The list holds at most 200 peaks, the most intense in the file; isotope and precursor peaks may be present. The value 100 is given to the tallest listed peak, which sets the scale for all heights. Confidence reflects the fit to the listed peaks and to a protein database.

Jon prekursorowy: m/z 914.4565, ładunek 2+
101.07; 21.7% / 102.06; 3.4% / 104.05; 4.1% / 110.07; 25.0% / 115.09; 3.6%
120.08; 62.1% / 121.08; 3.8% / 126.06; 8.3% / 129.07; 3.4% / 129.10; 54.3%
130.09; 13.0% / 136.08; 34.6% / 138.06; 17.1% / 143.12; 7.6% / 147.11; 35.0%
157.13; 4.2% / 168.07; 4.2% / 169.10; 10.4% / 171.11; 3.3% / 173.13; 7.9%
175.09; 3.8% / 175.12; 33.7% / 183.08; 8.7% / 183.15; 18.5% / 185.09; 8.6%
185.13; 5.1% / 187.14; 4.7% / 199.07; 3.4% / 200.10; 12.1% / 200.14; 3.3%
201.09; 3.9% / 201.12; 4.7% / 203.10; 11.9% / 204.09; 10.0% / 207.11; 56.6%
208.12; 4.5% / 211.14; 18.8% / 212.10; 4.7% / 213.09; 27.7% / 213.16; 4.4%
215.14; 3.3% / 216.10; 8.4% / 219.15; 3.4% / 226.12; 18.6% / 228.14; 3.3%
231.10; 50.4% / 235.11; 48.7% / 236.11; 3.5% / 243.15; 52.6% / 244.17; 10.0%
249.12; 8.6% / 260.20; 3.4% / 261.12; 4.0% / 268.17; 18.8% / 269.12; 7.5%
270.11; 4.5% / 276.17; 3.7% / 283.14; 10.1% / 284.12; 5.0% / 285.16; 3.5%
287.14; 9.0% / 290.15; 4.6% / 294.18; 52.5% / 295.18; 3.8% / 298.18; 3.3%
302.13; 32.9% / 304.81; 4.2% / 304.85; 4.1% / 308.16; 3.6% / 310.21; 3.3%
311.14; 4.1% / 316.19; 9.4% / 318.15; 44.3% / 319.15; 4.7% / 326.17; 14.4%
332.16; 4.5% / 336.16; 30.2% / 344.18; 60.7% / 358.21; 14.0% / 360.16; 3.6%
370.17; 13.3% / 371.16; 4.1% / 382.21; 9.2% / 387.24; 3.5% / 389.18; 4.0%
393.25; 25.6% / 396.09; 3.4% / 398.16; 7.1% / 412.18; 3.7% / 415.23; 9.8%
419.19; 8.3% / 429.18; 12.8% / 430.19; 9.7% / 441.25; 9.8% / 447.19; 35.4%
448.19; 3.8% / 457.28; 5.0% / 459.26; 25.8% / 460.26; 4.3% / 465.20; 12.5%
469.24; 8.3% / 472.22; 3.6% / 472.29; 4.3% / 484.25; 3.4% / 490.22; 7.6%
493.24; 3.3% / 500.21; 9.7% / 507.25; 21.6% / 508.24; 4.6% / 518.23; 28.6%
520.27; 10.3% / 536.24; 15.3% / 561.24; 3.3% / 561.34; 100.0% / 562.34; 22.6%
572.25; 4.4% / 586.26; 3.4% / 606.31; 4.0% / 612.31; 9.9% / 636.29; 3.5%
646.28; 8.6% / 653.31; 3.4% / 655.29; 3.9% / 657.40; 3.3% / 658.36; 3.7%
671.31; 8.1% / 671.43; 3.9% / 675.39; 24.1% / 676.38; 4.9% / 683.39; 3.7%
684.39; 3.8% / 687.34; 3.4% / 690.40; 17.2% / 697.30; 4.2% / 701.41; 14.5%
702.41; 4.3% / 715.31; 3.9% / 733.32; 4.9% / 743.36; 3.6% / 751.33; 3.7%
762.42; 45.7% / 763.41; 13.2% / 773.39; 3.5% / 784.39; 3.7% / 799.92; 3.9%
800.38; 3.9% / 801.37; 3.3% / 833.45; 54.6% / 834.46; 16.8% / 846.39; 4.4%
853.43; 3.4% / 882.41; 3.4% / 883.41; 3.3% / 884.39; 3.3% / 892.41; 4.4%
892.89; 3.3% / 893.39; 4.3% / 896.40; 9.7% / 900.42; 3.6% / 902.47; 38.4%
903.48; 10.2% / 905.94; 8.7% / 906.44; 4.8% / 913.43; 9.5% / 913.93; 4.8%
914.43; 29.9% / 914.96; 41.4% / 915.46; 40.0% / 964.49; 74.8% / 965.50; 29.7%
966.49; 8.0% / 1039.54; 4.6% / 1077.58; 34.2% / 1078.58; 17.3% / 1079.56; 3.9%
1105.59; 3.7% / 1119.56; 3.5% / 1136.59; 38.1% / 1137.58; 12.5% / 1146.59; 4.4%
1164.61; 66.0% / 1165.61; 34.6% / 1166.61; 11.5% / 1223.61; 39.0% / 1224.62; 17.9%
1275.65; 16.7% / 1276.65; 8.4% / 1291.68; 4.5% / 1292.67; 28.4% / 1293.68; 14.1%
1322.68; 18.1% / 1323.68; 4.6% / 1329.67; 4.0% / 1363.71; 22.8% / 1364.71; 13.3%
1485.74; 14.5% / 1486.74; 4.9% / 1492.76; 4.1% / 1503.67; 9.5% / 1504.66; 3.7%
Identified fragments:
- 147.11: y1
- 294.18: y2
- 393.25: y3
- 561.34: y5
- 675.39: y6
- 762.42: y7
- 833.45: y8
- 964.49: y9
- 1077.58: y10
- 1164.61: y11
- 1292.67: y12
- 1363.71: y13
- 235.11: b2
- 336.16: b3
- 465.20: b4
- 536.24: b5
- 751.33: b7
- 129.10: y1-H2O
- 130.09: y1-NH3
- 276.17: y2-H2O
- 658.36: y6-NH3
- 1275.65: y12-NH3
- 318.15: b3-H2O
- 447.19: b4-H2O
- 518.23: b5-H2O
- 646.28: b6-H2O
- 733.32: b7-H2O
- 207.11: a2
- 308.16: a3
- 508.24: a5
- 905.94: p-NH3^2
- 143.12: int AV-CO
- 169.10: int PA
- 171.11: int AV
- 173.13: int SL-CO
- 183.08: int EA-H2O
- 200.10: int AQ
- 201.09: int EA
- 201.12: int SL
- 203.10: int TE-CO
- 212.10: int NP
- 213.09: int TE-H2O
- 216.10: int QS
- 231.10: int TE
- 249.12: int FT
- 268.17: int PAV
- 269.12: int AQS-H2O
- 283.14: int NPA
- 284.12: int TEA-H2O
- 287.14: int AQS
- 302.13: int TEA
- 332.16: int SLM
- 370.17: int ASNP
- 382.21: int NPAV
- 415.23: int PAVF
- 430.19: int TEAQ
- 101.07: imm Q
- 102.06: imm E
- 104.05: imm M
- 120.08: imm F
- 121.08: imm F+i
- 208.12: a2+i
- 236.11: b2+i
- 295.18: y2+i
- 448.19: b4-H2O+i
- 562.34: y5+i
- 676.38: y6+i
- 834.46: y8+i
- 906.44: p-NH3^2+i
- 965.50: y9+i
- 1078.58: y10+i
- 1165.61: y11+i
- 1166.61: y11+2i
- 1276.65: y12-NH3+i
- 1293.68: y12+i
- 1364.71: y13+i
Peptide candidates:
- SFTEAQSLMASNPAVFK: 0.90
Formula: C81H126N20O26S
Explained intensity: 57%
Protein's organism: Homo sapiens
Residues the ladder does not order: S1-F2, P13-A14

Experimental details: Sample species: Homo sapiens. Conditions of this sample: material: liver tissue; method: LC-MS/MS, Q Exactive HF. Method used for fragmentation: HCD.